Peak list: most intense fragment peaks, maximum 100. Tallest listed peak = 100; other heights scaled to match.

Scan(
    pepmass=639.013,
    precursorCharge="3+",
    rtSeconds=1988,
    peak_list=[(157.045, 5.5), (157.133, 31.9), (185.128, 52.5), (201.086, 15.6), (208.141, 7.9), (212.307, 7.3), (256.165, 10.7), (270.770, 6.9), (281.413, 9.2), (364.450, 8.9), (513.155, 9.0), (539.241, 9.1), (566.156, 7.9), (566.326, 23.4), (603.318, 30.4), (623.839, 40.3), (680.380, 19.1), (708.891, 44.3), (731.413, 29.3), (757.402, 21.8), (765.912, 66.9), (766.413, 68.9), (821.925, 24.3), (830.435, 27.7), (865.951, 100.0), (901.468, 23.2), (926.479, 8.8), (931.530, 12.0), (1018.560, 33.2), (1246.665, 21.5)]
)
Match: LAAENGIDLSTVKGTGVGGR (near certain, 99%)
Modified residues: none | Calculated monoisotopic mass: 1914.0171 Da | Matched intensity: 91% | Source protein: Dihydrolipoamide acetyltransferase component of pyruvate dehydrogenase complex (sucB, I7GD73) | Measured neutral mass: 1914.017 Da | Residues the ladder does not order: T11-V12, G14-R20
Peak annotations: 157.133 -> a2; 185.128 -> b2; 201.086 -> internal AE; 256.165 -> b3; 539.241 -> b6-NH3; 566.326 -> y12^2; 603.318 -> y7; 623.839 -> y13^2; 680.380 -> y14^2; 708.891 -> y15^2; 731.413 -> y8; 757.402 -> y16-NH3^2; 765.912 -> y16^2; 766.413 -> y16^2 M+1; 821.925 -> y17-NH3^2; 830.435 -> y17^2; 865.951 -> y18^2; 901.468 -> y19^2; 931.530 -> y10; 1018.560 -> y11; 1246.665 -> y13

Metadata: Species: Mycolicibacterium smegmatis. Anti-FLAG M2 resin immunoprecipitation from lysates, elution with 3x FLAG peptide, tryptic digestion; nanoLC on Acclaim PepMap100 50 cm column coupled to Orbitrap Fusion Lumos, label-free. Recorded for this sample: material: cells; genotype: CarD-FLAG; treatment: anhydrotetracycline induction; dose: 1 ng/mL anhydrotetracycline; time: stationary phase (24 h); medium: Middlebrook 7H9 with 0.2% glycerol and 0.05% Tween 80; extract: anti-FLAG immunoprecipitation eluate. Cleaved with trypsin. Fragmentation was carried out by HCD, with Orbitrap Fusion Lumos as the instrument.